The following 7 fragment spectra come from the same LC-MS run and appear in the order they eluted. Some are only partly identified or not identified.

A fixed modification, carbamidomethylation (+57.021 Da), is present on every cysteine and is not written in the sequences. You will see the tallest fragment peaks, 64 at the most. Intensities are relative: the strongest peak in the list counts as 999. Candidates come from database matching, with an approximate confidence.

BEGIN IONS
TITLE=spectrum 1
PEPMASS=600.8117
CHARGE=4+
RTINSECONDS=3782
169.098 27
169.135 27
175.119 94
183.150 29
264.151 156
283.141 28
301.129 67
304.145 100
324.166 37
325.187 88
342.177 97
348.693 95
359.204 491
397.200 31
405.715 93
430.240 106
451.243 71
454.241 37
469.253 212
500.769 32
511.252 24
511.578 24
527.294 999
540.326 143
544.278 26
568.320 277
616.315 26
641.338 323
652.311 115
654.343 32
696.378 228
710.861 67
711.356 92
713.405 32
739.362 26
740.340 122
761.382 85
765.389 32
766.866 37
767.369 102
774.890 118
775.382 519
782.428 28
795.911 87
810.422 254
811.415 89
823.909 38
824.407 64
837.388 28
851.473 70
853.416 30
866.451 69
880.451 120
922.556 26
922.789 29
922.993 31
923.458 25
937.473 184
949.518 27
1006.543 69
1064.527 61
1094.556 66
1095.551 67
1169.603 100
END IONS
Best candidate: RPAGSVQNPVYHNQ[Deamidated]PLNPAPSR
Confidence: tentative
Also possible: RPAGSVQNPVYHN[Deamidated]QPLNPAPSR (tentative)
Protein's organism: Homo sapiens
Neutral mass: 2399.218 Da
Peak labels for the leading candidate: int(PA) at 169.10; y1+ at 175.12; y5++ at 264.15; int(NPA) at 283.14; int(YH) at 301.13; int(PLN) at 325.19; y3-NH3+ at 342.18; b7++ at 348.69; y3+ at 359.20; b8-NH3++ at 397.20; b8++ at 405.72; y4+ at 430.24; b5-H2O+ at 451.24; b9++ at 454.24; b5+ at 469.25; y5+ at 527.29; a6+ at 540.33; b6+ at 568.32; y11++ at 616.32; y6+ at 641.34; b7+ at 696.38; b13++ at 710.86; int(PVYHNQ[Deamidated]) at 740.34; b14-NH3++ at 766.87; b14++ at 775.38; a8+ at 782.43; y14++ at 795.91; b8+ at 810.42; b15++ at 823.91; b15++ M+1 at 824.41; y8+ at 851.47; b16++ at 880.45; b17++ at 937.47; b10+ at 1006.54; y10+ at 1094.56; y10+ M+1 at 1095.55; b11+ at 1169.60

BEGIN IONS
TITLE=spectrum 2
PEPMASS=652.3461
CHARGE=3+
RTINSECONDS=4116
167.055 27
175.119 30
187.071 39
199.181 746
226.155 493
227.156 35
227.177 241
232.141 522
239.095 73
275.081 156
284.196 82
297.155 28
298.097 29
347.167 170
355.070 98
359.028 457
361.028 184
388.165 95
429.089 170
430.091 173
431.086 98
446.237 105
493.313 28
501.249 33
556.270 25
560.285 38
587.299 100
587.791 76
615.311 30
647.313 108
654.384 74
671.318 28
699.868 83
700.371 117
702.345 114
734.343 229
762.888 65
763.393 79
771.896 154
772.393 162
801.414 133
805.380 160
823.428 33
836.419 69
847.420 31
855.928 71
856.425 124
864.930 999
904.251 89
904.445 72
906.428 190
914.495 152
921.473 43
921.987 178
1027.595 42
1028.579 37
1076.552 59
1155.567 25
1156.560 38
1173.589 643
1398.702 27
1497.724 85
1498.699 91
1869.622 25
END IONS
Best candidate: LLGEGSPKPGITASSNVN[Deamidated]GR
Confidence: firm
Theoretical neutral mass: 1954.0120 Da
Share of listed intensity explained: 66%
Backbone bonds with an ion: 15 of 19
Protein's organism: Homo sapiens
Neutral mass: 1954.016 Da
Order not fixed by the main ion series: G5-S6, P7-K8, P9-I11
Peak labels: y1+ at 175.12; int(GE) at 187.07; a2+ at 199.18; int(PK) at 226.16; b2+ at 227.18; y2+ at 232.14; b3+ at 284.20; y3+ at 347.17; y4+ at 446.24; int(PKPGI) at 493.31; y10-H2O++ at 501.25; y5+ at 560.29; y12++ at 587.30; y6+ at 647.31; y14++ at 699.87; y14++ M+1 at 700.37; y7+ at 734.34; y16-H2O++ at 762.89; y16-NH3++ at 763.39; y16++ at 771.90; y16++ M+1 at 772.39; y8+ at 805.38; y17++ at 836.42; y18-H2O++ at 855.93; y18-NH3++ at 856.43; y18++ at 864.93; y9+ at 906.43; y19++ at 921.47; y12-H2O+ at 1155.57; y12-NH3+ at 1156.56; y12+ at 1173.59

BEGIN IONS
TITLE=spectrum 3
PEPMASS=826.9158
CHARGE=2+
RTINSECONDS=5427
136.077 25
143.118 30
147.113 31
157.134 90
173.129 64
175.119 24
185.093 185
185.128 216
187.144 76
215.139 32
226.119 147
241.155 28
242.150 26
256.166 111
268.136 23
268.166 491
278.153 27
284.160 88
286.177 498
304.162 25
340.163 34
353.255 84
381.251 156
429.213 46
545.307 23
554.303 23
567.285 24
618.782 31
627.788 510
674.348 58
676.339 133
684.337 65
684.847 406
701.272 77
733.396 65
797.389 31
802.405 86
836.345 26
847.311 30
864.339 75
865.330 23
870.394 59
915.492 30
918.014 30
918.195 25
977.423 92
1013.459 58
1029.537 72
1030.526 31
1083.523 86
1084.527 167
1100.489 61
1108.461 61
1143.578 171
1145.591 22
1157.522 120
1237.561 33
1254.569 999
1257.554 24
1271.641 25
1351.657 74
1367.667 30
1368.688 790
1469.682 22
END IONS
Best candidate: [Carbamyl]-AAVPQNNLQEQLER
Confidence: good
Theoretical neutral mass: 1651.8278 Da
Share of listed intensity explained: 33%
Backbone bonds with an ion: 10 of 13
Protein's organism: Homo sapiens
Neutral mass: 1651.817 Da
Order not fixed by the main ion series: A1-V3, Q11-L12
Peak labels: y1+ at 175.12; int(AVP) at 268.17; y2+ at 304.16; int(PQN) at 340.16; y4+ at 545.31; y5+ at 674.35; y11-NH3++ at 676.34; y11++ at 684.85; y6+ at 802.41; y7+ at 915.49; y8+ at 1029.54; y9+ at 1143.58; y10+ at 1271.64; y11-NH3+ at 1351.66; y11+ at 1368.69
Probably mixed in: ALTLPGSSENEYIMK/2 at m/z 826.91, with y1+ at 147.11; b2+ at 185.13; y2+ at 278.15; b3+ at 286.18; y4+ at 554.30; y6+ at 797.39; y8+ at 1013.46; y9+ at 1100.49; y10+ at 1157.52; y11+ at 1254.57

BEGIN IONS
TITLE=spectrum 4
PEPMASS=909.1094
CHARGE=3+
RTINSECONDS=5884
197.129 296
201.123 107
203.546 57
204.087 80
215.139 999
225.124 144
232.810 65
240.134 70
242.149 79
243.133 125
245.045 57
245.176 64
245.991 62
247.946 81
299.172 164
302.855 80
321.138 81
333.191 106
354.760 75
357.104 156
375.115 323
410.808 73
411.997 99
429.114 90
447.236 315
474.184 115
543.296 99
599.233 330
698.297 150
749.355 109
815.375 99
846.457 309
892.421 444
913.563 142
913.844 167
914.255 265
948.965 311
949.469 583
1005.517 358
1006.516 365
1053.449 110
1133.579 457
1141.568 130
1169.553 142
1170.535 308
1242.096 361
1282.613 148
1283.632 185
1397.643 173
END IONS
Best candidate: EISDGDVIISGNKN[Deamidated]LCYANTINWK
Confidence: fair
Also possible: EISDGDVIISGN[Deamidated]KNLCYANTINWK (speculative)
Protein's organism: Homo sapiens
Neutral mass: 2724.306 Da
Peak labels for the leading candidate: int(IS) at 201.12; a2+ at 215.14; b2-H2O+ at 225.12; b2+ at 243.13; y2+ at 333.19; int(SDGD) at 375.12; y3+ at 447.24; y4-NH3+ at 543.30; b6-H2O+ at 599.23; b7-H2O+ at 698.30; y7+ at 846.46; y15++ at 892.42; y16++ at 948.97; y16++ M+1 at 949.47; y17++ at 1005.52; y9+ at 1169.55; y22++ at 1242.10; y10+ at 1282.61; y11+ at 1397.64

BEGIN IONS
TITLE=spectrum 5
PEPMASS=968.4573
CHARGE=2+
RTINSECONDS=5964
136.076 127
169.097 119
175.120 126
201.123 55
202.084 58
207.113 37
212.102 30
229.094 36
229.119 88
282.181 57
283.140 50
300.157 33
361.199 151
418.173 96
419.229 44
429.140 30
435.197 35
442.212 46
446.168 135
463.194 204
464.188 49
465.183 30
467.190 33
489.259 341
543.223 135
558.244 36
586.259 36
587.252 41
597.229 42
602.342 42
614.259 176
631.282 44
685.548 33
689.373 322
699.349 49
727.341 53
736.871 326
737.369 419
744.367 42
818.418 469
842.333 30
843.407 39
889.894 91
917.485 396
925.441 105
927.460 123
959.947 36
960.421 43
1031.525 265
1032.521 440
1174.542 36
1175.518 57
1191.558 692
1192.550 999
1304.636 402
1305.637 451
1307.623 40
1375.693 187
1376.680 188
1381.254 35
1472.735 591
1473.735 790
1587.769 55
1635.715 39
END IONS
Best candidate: FSNNPALCN[Deamidated]VESIQWR
Confidence: firm
Theoretical neutral mass: 1934.8945 Da
Share of listed intensity explained: 65%
Backbone bonds with an ion: 13 of 15
Protein's organism: Homo sapiens
Neutral mass: 1934.900 Da
Order not fixed by the main ion series: F1-N3
Peak labels: int(PA) at 169.10; y1+ at 175.12; int(SI) at 201.12; int(SN) at 202.08; a2+ at 207.11; int(NP) at 212.10; int(NN) at 229.09; int(VE) at 229.12; int(PAL) at 282.18; int(NPA) at 283.14; y2+ at 361.20; a4+ at 435.20; int(PALC) at 442.21; b4-NH3+ at 446.17; b4+ at 463.19; y3+ at 489.26; b5-NH3+ at 543.22; y4+ at 602.34; b6-NH3+ at 614.26; b6+ at 631.28; y5+ at 689.37; b7-NH3+ at 727.34; y12++ at 737.37; b7+ at 744.37; y6+ at 818.42; y7+ at 917.49; precursor-NH3++ at 959.95; y8+ at 1032.52; y9-H2O+ at 1174.54; y9-NH3+ at 1175.52; y9+ at 1192.55; y10+ at 1305.64; y11+ at 1376.68; y12+ at 1473.74; y13+ at 1587.77

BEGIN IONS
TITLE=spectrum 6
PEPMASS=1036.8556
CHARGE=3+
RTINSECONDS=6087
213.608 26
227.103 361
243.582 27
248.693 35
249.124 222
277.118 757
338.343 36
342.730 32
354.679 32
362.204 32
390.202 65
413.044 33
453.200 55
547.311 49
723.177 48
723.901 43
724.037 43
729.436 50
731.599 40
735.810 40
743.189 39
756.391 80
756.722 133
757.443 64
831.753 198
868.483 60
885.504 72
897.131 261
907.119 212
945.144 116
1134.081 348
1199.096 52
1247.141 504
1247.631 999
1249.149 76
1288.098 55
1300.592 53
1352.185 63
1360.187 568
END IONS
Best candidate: FEIPEPEPTEADRIAIENGDQPLSAELK
Confidence: good
Theoretical neutral mass: 3107.5299 Da
Share of listed intensity explained: 56%
Backbone bonds with an ion: 7 of 27
Protein's organism: Homo sapiens
Neutral mass: 3107.545 Da
Order not fixed by the main ion series: F1-E2, P4-E5, P6-E7, P8-D20, P22-L23, S24-K28
Peak labels: int(PE) at 227.10; a2+ at 249.12; b2+ at 277.12; a3+ at 362.20; b3+ at 390.20; int(PEPE) at 453.20; y5+ at 547.31; y7+ at 757.44; y8-NH3+ at 868.48; y8+ at 885.50; y25+++ at 907.12; y21++ at 1134.08; y23++ at 1247.14; y25++ at 1360.19

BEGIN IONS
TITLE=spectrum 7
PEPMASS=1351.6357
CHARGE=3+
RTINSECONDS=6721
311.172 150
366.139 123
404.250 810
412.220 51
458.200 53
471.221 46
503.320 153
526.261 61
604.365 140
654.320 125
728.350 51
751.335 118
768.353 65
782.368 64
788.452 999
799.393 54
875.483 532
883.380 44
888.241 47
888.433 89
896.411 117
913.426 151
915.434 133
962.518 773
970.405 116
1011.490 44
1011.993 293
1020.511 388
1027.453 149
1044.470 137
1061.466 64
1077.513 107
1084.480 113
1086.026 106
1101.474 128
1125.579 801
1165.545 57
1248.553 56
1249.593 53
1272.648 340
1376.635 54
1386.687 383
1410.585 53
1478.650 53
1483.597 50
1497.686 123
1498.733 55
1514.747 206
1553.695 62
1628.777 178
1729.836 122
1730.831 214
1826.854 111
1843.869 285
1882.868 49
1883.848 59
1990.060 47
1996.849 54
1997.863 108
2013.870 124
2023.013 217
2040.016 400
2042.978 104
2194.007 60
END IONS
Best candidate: NLTN[Deamidated]GLNANMGFQTSGFNMPVNTNQNFYSSPSTVGVTK
Confidence: good
Also possible: NLTNGLN[Deamidated]ANMGFQTSGFNMPVNTNQNFYSSPSTVGVTK (speculative)
Theoretical neutral mass: 4051.8680 Da
Share of listed intensity explained: 82%
Backbone bonds with an ion: 21 of 37
Protein's organism: Homo sapiens
Neutral mass: 4051.885 Da
Order not fixed by the main ion series: N1-N7, G11-F12, T14-N18, P20-V21, P31-S32, G35-K38
Peak labels for the leading candidate: b3-H2O+ at 311.17; y4+ at 404.25; int(PVNT) at 412.22; int(NTNQ) at 458.20; y5+ at 503.32; int(PVNTN) at 526.26; y6+ at 604.37; int(PVNTNQ) at 654.32; b7+ at 728.35; b8-NH3+ at 782.37; y8+ at 788.45; b8+ at 799.39; y9+ at 875.48; b9-NH3+ at 896.41; b9+ at 913.43; y10+ at 962.52; y19-H2O++ at 1011.49; y19-NH3++ at 1011.99; y19++ at 1020.51; b10-NH3+ at 1027.45; b10+ at 1044.47; y20-NH3++ at 1077.51; b11-NH3+ at 1084.48; y20++ at 1086.03; y11+ at 1125.58; b12+ at 1248.55; y12+ at 1272.65; b13+ at 1376.64; y13+ at 1386.69; y14+ at 1514.75; y15+ at 1628.78; y16+ at 1729.84; y16+ M+1 at 1730.83; y17-NH3+ at 1826.85; y17+ at 1843.87; b18+ at 1882.87; b19-NH3+ at 1996.85; b19-NH3+ M+1 at 1997.86; b19+ at 2013.87; y19+ at 2040.02

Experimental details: The biological material was derived from Homo sapiens. Affinity purification–mass spectrometry of EGFR was used to profile the phosphorylation, ubiquitination and interactome of wild-type and endocytosis-defective EGFR variants. Cells expressing each variant were left untreated or stimulated with EGF (at 37 °C or 4 °C) or the stress agent anisomycin, in triplicate, with parental cells as an immunoprecipitation background control. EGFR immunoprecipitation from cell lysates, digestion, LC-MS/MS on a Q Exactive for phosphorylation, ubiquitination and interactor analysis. Digestion: trypsin. For these spectra the fragmentation method was HCD.